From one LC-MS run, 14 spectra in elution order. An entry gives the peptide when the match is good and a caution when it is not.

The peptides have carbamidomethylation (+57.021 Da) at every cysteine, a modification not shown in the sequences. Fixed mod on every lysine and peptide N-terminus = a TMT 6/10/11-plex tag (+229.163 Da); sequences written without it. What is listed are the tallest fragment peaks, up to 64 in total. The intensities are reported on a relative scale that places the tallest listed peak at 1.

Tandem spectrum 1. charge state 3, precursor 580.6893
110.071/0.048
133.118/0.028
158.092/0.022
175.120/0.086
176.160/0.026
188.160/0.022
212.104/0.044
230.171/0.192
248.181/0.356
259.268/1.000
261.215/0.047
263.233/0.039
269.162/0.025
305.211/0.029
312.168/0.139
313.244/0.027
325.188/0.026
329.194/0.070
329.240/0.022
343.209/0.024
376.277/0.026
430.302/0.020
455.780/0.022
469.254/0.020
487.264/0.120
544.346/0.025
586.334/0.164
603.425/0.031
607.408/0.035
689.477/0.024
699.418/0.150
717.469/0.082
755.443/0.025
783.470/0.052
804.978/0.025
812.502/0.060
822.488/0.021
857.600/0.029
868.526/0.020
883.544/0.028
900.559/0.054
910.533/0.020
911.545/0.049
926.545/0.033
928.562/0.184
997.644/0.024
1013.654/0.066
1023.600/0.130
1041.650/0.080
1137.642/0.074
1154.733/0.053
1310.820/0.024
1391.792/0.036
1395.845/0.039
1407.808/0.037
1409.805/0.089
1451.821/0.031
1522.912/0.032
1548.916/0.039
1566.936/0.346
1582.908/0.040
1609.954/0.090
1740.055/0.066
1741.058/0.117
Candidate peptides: no reliable match

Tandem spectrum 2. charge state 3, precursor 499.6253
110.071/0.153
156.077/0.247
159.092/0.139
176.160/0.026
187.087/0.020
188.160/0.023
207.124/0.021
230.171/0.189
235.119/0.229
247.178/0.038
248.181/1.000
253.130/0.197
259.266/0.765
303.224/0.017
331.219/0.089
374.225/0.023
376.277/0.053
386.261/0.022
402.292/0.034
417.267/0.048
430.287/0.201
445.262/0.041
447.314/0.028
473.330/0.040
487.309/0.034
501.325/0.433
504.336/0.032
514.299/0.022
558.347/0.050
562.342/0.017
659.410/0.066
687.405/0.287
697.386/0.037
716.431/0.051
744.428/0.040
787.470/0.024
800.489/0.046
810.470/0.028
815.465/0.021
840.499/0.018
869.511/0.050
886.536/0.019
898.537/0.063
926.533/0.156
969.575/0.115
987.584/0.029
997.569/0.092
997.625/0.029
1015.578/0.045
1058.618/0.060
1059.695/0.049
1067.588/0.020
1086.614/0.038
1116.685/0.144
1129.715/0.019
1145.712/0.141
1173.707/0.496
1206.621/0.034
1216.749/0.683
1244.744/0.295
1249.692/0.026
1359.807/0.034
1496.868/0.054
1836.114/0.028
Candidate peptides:
#1 TVAWISGAAHVR - 0.75
Ions assigned: 810.470 is y8, 1067.588 is y10, 331.219 is b1, 430.287 is b2, 501.325 is b3, 687.405 is b4, 800.489 is b5, 1015.578 is b8, 1086.614 is b9, 869.511 is b6-H2O, 926.533 is b7-H2O, 997.569 is b8-H2O, 303.224 is a1, 402.292 is a2, 473.330 is a3, 659.410 is a4, 987.584 is a8, 1058.618 is a9, 1496.868 is parent, 110.071 is Imm-H, 159.092 is Imm-W, 230.171 is whole tag

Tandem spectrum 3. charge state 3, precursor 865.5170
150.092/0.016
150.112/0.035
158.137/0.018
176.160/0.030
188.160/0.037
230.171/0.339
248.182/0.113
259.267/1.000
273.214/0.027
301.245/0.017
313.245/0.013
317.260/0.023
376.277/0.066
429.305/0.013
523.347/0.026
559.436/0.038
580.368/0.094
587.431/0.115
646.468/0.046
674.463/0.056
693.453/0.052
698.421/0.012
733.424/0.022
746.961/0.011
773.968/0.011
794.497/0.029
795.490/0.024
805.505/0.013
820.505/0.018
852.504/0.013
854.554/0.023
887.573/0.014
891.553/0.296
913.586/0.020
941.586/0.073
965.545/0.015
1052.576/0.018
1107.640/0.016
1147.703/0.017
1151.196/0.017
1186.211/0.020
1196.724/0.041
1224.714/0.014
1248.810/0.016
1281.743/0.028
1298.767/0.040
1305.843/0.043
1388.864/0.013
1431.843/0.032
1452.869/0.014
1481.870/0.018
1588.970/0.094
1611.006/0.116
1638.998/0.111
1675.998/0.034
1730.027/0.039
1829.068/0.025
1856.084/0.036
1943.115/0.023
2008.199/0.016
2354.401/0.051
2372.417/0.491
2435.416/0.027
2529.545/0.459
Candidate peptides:
#1 KSPM[Oxidation]SPWGKPTLGFK as its M+1 isotope - 0.95
Ions assigned: 376.277 is y1, 523.347 is y2, 580.368 is y3, 693.453 is y4, 794.497 is y5, 891.553 is y6, 1248.810 is y7, 1305.843 is y8, 1588.970 is y10, 1675.998 is y11, 587.431 is b1, 674.463 is b2, 1856.084 is y13-CH4SO, 1943.115 is y14-CH4SO, 854.554 is b4-CH4SO, 941.586 is b5-CH4SO, 1224.714 is b7-CH4SO, 1281.743 is b8-CH4SO, 1638.998 is b9-CH4SO, 559.436 is a1, 646.468 is a2, 698.421 is PWGK internal, 230.171 is whole tag

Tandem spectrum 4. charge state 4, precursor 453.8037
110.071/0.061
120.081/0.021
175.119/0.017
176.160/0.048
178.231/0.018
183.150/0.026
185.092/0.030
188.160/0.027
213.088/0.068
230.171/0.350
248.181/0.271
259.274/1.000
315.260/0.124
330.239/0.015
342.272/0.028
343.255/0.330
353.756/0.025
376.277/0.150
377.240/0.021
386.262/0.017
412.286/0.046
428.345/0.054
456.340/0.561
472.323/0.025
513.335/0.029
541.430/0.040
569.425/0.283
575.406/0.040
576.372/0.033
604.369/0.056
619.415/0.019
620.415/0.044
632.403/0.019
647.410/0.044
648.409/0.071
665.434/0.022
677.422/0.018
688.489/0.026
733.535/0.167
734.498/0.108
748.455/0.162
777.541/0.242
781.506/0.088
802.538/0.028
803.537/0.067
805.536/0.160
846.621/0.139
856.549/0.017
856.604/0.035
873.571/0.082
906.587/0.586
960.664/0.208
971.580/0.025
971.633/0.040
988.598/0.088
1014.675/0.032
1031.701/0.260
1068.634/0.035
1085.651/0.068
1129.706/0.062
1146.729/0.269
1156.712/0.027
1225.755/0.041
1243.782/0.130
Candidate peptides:
#1 ILLPDANLKK - 0.99
Ions assigned: 376.277 is y1, 733.535 is y2, 846.621 is y3, 960.664 is y4, 1031.701 is y5, 1146.729 is y6, 1243.782 is y7, 343.255 is b1, 456.340 is b2, 569.425 is b3, 781.506 is b5, 472.323 is y4-NH3²⁺, 1014.675 is y5-NH3, 1129.706 is y6-NH3, 315.260 is a1, 428.345 is a2, 541.430 is a3, 185.092 is PD-CO internal, 213.088 is PD internal, 230.171 is whole tag

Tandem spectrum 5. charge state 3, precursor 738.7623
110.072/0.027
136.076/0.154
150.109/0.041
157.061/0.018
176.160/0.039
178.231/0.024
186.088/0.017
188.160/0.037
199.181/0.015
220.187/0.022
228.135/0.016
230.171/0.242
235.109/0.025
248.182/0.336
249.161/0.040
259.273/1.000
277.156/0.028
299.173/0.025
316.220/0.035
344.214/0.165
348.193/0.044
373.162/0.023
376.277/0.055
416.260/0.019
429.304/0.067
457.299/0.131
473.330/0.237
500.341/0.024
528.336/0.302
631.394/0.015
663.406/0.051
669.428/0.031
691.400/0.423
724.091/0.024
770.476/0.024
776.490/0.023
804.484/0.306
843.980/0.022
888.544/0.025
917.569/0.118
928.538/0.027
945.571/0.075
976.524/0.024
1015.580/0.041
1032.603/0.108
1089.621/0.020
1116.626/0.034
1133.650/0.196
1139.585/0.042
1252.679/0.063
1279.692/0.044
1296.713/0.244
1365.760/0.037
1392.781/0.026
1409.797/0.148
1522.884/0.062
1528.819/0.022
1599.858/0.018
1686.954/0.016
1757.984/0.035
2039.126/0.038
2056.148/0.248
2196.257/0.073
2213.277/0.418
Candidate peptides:
#1 NLAYIIYTSGTTGRPK as its M+1 isotope - 0.99
Ions assigned: 376.277 is y1, 473.330 is y2, 888.544 is y6, 945.571 is y7, 1032.603 is y8, 1133.650 is y9, 1296.713 is y10, 1409.797 is y11, 1522.884 is y12, 344.214 is b1, 457.299 is b2, 528.336 is b3, 691.400 is b4, 804.484 is b5, 917.569 is b6, 669.428 is y4-NH3, 770.476 is y5-NH3, 928.538 is y7-NH3, 1015.580 is y8-NH3, 1116.626 is y9-NH3, 1279.692 is y10-NH3, 1392.781 is y11-NH3, 316.220 is a1, 429.304 is a2, 500.341 is a3, 663.406 is a4, 776.490 is a5, 2213.277 is parent, 235.109 is AY internal, 249.161 is YI-CO internal, 277.156 is YI internal, 348.193 is LAY internal, 136.076 is Imm-Y, 230.171 is whole tag

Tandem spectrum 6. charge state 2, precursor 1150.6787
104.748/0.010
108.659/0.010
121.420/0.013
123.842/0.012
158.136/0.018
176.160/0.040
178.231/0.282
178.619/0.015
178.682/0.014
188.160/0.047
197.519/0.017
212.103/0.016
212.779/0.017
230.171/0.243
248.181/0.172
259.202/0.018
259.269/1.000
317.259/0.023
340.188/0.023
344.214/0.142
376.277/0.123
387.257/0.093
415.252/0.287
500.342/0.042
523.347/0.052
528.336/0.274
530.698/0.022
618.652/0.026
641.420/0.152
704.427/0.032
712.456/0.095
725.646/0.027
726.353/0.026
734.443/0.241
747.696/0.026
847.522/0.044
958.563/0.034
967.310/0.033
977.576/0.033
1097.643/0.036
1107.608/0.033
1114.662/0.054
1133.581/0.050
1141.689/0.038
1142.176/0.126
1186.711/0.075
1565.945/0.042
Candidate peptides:
#1 NAIIATGSRPIELPNFK as its M+1 isotope - 0.99
Ions assigned: 376.277 is y1, 523.347 is y2, 734.443 is y4, 847.522 is y5, 1186.711 is y8, 344.214 is b1, 415.252 is b2, 528.336 is b3, 641.420 is b4, 712.456 is b5, 958.563 is y6-H2O, 387.257 is a2, 500.342 is a3, 212.103 is PN internal, 340.188 is PIE internal, 230.171 is whole tag

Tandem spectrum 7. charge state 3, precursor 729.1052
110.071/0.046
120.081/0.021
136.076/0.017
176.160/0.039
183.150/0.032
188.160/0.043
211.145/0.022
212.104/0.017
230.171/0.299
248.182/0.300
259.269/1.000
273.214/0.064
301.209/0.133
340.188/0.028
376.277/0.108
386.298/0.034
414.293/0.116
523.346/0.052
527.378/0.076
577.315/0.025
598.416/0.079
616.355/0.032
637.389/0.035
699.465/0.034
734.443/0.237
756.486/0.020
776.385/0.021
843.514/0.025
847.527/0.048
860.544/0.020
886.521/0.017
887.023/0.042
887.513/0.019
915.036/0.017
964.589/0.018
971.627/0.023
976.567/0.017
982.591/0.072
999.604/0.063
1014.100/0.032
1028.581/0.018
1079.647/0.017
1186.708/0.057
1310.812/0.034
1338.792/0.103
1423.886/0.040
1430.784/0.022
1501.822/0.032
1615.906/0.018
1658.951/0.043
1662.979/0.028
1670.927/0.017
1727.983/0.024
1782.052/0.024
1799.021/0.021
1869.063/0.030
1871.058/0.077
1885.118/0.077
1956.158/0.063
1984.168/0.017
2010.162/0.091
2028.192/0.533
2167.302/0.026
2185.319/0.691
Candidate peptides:
#1 AIIATGSRPIELPNFK - 0.99
Ions assigned: 376.277 is y1, 523.346 is y2, 637.389 is y3, 734.443 is y4, 847.527 is y5, 976.567 is y6, 1186.708 is y8, 1658.951 is y13, 886.521 is y14²⁺, 1885.118 is y15, 301.209 is b1, 414.293 is b2, 527.378 is b3, 598.416 is b4, 699.465 is b5, 756.486 is b6, 843.514 is b7, 1338.792 is b11, 1662.979 is b14, 982.591 is b8-NH3, 1079.647 is b9-NH3, 273.214 is a1, 386.298 is a2, 1310.812 is a11, 2185.319 is parent, 340.188 is PIE internal, 120.081 is Imm-F, 230.171 is whole tag

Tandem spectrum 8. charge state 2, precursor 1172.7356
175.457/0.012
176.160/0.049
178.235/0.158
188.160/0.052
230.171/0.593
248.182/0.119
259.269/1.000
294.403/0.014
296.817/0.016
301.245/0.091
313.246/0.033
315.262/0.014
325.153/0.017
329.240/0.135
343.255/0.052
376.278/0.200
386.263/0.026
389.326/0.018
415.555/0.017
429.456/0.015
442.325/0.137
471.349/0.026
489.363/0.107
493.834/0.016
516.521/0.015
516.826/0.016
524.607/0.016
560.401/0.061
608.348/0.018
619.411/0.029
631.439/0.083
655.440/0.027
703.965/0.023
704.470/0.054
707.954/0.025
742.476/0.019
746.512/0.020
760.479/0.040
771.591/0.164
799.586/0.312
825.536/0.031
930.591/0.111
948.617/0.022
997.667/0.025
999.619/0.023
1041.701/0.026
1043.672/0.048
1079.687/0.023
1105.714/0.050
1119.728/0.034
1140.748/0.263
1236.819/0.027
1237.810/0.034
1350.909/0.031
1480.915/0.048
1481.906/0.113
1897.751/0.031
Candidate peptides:
#1 VLKPSGM[Oxidation]LIGIEAALK as its M+1 isotope - 0.98
Ions assigned: 376.278 is y1, 489.363 is y2, 560.401 is y3, 631.439 is y4, 760.479 is y5, 930.591 is y7, 1043.672 is y8, 329.240 is b1, 442.325 is b2, 799.586 is b3, 471.349 is y2-H2O, 742.476 is y5-H2O, 999.619 is y15-NH3²⁺, 1236.819 is b8-CH4SO, 301.245 is a1, 771.591 is a3, 655.440 is LKPS internal, 230.171 is whole tag

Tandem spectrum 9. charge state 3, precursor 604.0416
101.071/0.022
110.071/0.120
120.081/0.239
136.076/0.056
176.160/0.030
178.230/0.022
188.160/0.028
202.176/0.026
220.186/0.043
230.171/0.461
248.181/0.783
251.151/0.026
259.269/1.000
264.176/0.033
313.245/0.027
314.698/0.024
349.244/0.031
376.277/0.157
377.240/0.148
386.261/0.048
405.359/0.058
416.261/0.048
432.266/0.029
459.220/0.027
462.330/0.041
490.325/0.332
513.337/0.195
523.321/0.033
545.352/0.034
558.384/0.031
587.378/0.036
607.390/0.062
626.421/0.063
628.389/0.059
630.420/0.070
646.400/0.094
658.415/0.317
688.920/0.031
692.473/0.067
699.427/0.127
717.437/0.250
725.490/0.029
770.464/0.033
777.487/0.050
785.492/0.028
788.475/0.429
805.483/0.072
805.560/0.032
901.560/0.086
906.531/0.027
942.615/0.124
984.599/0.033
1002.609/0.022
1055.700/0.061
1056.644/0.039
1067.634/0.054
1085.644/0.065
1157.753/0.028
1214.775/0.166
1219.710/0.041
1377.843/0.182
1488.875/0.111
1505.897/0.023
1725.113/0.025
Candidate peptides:
#1 TTLTAAITT[Dehydrated]VLHK - 0.80
#2 TTLTAAIT[Dehydrated]TVLHK - 0.10
These differ only in where the modification sits.
Ions assigned, assuming the first: 376.277 is y1, 513.337 is y2, 626.421 is y3, 725.490 is y4, 432.266 is b2, 545.352 is b3, 646.400 is b4, 717.437 is b5, 788.475 is b6, 901.560 is b7, 1002.609 is b8, 1085.644 is b9, 628.389 is b4-H2O, 699.427 is b5-H2O, 770.464 is b6-H2O, 984.599 is b8-H2O, 1067.634 is b9-H2O, 110.071 is Imm-H, 230.171 is whole tag

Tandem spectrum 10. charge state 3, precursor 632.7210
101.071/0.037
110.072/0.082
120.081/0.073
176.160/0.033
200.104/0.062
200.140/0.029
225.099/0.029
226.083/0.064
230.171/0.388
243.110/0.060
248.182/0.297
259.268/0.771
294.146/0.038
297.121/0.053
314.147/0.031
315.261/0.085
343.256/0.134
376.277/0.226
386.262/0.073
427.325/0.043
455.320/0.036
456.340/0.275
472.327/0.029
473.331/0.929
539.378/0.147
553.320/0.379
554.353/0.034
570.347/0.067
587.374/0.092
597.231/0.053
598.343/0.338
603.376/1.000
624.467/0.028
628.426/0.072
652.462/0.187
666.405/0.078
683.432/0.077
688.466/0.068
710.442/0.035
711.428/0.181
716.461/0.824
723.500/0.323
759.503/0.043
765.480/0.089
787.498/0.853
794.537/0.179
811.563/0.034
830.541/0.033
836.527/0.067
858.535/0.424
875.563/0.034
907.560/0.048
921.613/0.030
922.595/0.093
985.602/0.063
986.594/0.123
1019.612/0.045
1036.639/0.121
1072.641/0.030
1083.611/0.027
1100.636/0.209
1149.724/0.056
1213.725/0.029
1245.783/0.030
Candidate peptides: unknown

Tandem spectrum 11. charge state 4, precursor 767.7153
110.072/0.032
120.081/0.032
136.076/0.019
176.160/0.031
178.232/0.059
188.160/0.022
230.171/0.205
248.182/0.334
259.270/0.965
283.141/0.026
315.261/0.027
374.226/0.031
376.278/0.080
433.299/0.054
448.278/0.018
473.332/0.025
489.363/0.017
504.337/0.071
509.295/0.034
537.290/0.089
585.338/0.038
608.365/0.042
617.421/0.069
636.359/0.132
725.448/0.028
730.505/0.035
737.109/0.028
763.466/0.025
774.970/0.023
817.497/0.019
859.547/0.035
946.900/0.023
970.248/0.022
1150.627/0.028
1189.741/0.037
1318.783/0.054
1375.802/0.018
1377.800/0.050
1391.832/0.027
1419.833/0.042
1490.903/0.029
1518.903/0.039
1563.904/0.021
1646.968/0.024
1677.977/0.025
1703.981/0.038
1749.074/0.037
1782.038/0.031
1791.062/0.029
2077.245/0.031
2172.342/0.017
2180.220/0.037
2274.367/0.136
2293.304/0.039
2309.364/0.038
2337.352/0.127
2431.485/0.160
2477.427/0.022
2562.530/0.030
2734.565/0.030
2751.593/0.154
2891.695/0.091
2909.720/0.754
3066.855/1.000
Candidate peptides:
#1 GSYVPVKETVQGFKEILAGK as its M+1 isotope - 0.99
Ions assigned: 376.278 is y1, 433.299 is y2, 504.337 is y3, 617.421 is y4, 730.505 is y5, 859.547 is y6, 1749.074 is y12, 2431.485 is y16, 374.226 is b2, 537.290 is b3, 636.359 is b4, 1189.741 is b7, 1318.783 is b8, 1419.833 is b9, 1518.903 is b10, 1646.968 is b11, 1703.981 is b12, 2337.352 is b15, 509.295 is a3, 608.365 is a4, 1391.832 is a9, 1490.903 is a10, 2309.364 is a15, 3066.855 is parent, 120.081 is Imm-F, 136.076 is Imm-Y, 230.171 is whole tag

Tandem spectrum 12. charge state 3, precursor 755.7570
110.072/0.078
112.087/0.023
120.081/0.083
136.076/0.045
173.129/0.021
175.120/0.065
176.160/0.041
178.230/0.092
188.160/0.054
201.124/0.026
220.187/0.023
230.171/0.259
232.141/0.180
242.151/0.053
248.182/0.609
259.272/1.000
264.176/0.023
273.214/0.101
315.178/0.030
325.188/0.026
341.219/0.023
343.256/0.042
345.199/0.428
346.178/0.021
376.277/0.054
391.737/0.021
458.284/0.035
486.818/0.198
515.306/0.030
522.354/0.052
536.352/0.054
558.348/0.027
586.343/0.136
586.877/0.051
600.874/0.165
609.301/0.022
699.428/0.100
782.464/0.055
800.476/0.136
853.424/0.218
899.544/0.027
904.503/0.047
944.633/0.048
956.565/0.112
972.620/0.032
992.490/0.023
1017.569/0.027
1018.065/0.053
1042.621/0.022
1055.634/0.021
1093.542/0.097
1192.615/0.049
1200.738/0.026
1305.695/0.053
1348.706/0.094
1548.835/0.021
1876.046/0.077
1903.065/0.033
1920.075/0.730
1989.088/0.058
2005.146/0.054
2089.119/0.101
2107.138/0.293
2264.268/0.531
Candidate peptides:
#1 DLGALTVGVVTRPFTFEGR as its M+1 isotope - 0.90
Ions assigned: 175.120 is y1, 232.141 is y2, 609.301 is y5, 853.424 is y7, 1920.075 is y18, 345.199 is b1, 458.284 is b2, 515.306 is b3, 586.343 is b4, 699.428 is b5, 800.476 is b6, 899.544 is b7, 956.565 is b8, 1055.634 is b9, 992.490 is y8-NH3, 1093.542 is y9-NH3, 1192.615 is y10-NH3, 1348.706 is y12-NH3, 1548.835 is y14-NH3, 1903.065 is y18-NH3, 782.464 is b6-H2O, 558.348 is a4, 2264.268 is parent, 242.151 is LGA internal, 346.178 is PFT internal, 112.087 is Imm-R-NH3, 120.081 is Imm-F, 230.171 is whole tag

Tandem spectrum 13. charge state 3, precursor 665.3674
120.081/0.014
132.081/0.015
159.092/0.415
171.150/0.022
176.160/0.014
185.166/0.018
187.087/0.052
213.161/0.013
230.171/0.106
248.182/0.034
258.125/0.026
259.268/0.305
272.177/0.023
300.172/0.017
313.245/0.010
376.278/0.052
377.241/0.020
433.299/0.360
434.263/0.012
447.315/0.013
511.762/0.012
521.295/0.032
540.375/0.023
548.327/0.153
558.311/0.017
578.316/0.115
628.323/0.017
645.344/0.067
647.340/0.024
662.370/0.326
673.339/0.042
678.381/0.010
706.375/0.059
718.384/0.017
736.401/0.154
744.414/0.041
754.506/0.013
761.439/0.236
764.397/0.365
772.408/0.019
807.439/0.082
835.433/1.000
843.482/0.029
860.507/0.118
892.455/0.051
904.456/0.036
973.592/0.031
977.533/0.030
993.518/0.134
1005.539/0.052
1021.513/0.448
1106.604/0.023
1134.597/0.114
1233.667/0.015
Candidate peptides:
#1 FGSGWAWLVVNN[Deamidated]GK - 0.99
Ions assigned: 376.278 is y1, 433.299 is y2, 548.327 is y3, 662.370 is y4, 761.439 is y5, 860.507 is y6, 973.592 is y7, 377.241 is b1, 434.263 is b2, 521.295 is b3, 578.316 is b4, 764.397 is b5, 835.433 is b6, 1021.513 is b7, 1134.597 is b8, 1233.667 is b9, 645.344 is y4-NH3, 744.414 is y5-NH3, 843.482 is y6-NH3, 772.408 is y12-NH3²⁺, 736.401 is a5, 807.439 is a6, 993.518 is a7, 1106.604 is a8, 185.166 is LV-CO internal, 213.161 is LV internal, 258.125 is WA internal, 272.177 is WL-CO internal, 300.172 is WL internal, 120.081 is Imm-F, 159.092 is Imm-W, 230.171 is whole tag

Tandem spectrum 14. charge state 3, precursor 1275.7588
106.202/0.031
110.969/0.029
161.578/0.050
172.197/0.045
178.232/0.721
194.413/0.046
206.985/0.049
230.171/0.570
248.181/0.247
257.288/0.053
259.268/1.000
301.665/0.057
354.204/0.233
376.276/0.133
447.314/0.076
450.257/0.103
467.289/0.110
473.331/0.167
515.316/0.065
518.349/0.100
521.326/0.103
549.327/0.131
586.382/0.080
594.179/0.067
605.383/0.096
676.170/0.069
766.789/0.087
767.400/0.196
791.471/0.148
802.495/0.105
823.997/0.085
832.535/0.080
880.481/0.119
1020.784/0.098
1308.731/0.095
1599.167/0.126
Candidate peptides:
#1 YGVMSIPTLLVLKDGEVVETSVGFKPK as its M+2 isotope - 0.60
Ions assigned: 376.276 is y1, 473.331 is y2, 450.257 is b2, 549.327 is b3, 767.400 is b5, 880.481 is b6, 521.326 is a3, 230.171 is whole tag

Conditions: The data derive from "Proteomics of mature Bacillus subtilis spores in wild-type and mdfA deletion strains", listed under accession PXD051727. Taxon: Bacillus subtilis PY79. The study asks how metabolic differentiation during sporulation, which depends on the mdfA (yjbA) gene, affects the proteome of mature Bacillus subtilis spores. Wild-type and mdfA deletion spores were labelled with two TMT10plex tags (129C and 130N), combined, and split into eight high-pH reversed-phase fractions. Recorded for this sample: strain: PY79; material: mature spores; extract: high pH reversed-phase peptide fraction; fraction: 8. The peptides result from digestion with trypsin. These spectra were measured on Orbitrap Fusion.